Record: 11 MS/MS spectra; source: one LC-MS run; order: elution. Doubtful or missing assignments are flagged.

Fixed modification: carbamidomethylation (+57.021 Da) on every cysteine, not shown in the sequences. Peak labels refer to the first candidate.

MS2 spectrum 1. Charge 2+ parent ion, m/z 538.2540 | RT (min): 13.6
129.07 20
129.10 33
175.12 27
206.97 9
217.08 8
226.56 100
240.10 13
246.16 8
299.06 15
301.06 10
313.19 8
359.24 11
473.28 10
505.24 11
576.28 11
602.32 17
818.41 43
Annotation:
* 175.12 = y1 +R
* 246.16 = y2 +A
* 359.24 = y3 +L
* 473.28 = y4 +N
* 602.32 = y5 +E
* 818.41 = y7 +SE
* 240.10 = b2-H2O
What it could be: {"EQSEENLAR": 0.99}
Modifications: none
Intensity explained: 37%
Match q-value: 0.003

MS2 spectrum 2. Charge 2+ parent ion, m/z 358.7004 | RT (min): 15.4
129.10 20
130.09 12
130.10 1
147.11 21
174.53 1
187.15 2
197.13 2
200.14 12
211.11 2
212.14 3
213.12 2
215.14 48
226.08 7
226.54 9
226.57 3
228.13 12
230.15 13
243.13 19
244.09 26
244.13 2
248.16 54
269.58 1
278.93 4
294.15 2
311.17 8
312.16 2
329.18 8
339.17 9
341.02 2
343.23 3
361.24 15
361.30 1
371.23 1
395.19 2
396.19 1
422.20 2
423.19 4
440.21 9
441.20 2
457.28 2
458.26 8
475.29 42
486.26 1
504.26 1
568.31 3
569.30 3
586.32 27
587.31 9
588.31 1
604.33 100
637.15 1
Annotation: nothing assigned
What it could be: none found

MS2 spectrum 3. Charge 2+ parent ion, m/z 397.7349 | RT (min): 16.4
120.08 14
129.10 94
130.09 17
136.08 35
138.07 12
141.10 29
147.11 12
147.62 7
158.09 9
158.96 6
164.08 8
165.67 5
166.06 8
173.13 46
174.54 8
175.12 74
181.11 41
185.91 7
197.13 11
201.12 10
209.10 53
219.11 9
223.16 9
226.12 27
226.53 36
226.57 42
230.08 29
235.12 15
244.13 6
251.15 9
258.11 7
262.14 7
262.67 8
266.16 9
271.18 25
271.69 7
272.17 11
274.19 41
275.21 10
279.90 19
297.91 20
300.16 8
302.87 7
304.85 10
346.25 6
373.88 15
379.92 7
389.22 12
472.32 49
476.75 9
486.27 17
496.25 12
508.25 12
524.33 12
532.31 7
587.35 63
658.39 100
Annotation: nothing assigned
What it could be: none found

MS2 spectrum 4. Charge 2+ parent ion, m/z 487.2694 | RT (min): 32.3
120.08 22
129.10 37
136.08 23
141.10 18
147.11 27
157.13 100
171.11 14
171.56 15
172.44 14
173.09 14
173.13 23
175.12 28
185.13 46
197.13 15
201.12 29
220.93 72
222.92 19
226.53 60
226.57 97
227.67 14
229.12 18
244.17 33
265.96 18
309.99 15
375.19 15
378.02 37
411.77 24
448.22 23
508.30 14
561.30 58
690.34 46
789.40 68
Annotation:
* 175.12 = y1 +R
* 448.22 = y4 +GSE
* 561.30 = y5 +I
* 690.34 = y6 +E
* 789.40 = y7 +V
* 185.13 = b2 +AI
* 157.13 = a2
What it could be: {"AIVEIGSER": 0.90}
Modifications: none
Intensity explained: 35%
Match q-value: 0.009

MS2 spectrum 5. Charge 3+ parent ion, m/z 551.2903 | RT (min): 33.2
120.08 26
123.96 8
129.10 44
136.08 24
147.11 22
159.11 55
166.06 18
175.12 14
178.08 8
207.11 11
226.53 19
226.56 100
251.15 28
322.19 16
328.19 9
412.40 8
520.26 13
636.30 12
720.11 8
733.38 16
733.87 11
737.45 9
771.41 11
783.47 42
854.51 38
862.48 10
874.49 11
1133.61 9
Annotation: nothing assigned
What it could be: unassigned

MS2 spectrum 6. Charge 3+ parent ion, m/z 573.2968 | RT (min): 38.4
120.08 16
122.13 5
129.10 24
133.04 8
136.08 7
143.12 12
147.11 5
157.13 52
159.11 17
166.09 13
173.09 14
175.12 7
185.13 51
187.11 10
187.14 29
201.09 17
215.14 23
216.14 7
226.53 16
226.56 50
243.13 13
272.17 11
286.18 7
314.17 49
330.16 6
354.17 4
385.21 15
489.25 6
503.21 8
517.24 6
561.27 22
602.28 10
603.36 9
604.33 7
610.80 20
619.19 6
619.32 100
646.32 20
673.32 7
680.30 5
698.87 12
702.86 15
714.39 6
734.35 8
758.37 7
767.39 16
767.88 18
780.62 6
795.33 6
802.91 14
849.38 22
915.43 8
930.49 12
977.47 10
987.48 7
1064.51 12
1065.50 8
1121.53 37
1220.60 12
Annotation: nothing assigned
What it could be: no reliable match

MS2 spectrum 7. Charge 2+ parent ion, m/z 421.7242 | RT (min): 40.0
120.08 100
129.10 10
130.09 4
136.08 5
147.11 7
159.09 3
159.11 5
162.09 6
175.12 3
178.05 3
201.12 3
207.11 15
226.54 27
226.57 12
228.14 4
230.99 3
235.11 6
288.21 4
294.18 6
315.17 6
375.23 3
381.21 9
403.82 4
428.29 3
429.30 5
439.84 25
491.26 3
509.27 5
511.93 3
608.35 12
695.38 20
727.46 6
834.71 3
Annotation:
* 147.11 = y1 +K
* 294.18 = y2 +F
* 381.21 = y3 +S
* 509.27 = y4 +Q
* 608.35 = y5 +V
* 695.38 = y6 +S
* 235.11 = b2 +FS
* 129.10 = y1-H2O
* 130.09 = y1-NH3
* 491.26 = y4-H2O
* 207.11 = a2
* 228.14 = int. VQ
* 315.17 = int. SVQ
* 120.08 = F immonium
What it could be: {"FSVQSFK": 0.95}
Modifications: none
Intensity explained: 63%
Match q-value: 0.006

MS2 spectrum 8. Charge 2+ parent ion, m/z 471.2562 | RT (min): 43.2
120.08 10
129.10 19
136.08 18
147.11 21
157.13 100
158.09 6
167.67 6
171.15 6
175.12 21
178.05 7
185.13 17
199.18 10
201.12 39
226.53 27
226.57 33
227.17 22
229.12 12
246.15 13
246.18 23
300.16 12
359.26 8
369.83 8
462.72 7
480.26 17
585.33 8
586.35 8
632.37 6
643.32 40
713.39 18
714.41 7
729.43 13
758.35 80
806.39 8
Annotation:
* 175.12 = y1 +R
* 246.15 = y2 +A
* 585.33 = y5 +LPE
* 713.39 = y6 +Q
* 229.12 = b2 +DI
* 158.09 = y1-NH3
* 201.12 = a2
What it could be: {"DIQLPEAR": 0.65, "something else": 0.35}
Likely also present: AIDYFTGR/2 at m/z 471.74, with b2 185.13, b3 300.16, y4 480.26, y5 643.32, y6 758.35

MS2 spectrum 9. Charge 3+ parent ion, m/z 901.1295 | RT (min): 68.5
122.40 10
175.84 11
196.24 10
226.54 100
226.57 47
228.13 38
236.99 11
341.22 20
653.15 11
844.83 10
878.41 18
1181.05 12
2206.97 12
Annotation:
* 878.41 = y7
* 228.13 = b2 +LN
* 341.22 = b3 +I
What it could be: {"LNILLGATKPESEVTQEEIETACR": 0.60, "something else": 0.40}

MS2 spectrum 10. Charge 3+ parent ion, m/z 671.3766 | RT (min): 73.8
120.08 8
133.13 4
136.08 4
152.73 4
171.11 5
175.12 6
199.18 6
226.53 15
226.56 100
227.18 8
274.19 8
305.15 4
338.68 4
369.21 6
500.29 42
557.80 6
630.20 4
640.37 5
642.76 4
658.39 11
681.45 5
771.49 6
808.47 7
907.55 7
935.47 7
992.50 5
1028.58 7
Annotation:
* 935.47 = y9
* 992.50 = y10 +G
* 171.11 = b2 +VA
* 640.37 = b6
* 369.21 = b7(2+) +P
* 808.47 = b8 +A
* 907.55 = b9 +V
* 658.39 = b14-NH3(2+)
* 120.08 = F immonium
What it could be: {"VANKINPAVLGGVVVDFGDK": 0.90}
Modifications: none
Intensity explained: 20%
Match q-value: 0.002

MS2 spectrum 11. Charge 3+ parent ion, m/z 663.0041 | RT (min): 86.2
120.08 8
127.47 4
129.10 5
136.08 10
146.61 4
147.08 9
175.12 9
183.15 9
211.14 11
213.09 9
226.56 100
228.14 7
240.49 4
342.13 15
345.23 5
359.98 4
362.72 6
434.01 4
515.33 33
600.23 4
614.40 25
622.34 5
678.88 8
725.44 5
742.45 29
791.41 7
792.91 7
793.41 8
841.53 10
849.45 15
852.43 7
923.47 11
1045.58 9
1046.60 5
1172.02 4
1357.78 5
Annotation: nothing assigned
What it could be: no confident match

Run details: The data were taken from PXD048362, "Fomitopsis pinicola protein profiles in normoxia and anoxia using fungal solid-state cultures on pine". Sample origin: Fomitopsis pinicola. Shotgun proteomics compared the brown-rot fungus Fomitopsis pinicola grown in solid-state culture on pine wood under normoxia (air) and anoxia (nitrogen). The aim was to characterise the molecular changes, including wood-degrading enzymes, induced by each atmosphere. Digestion was done with trypsin. Spectrometer: Orbitrap Exploris 480.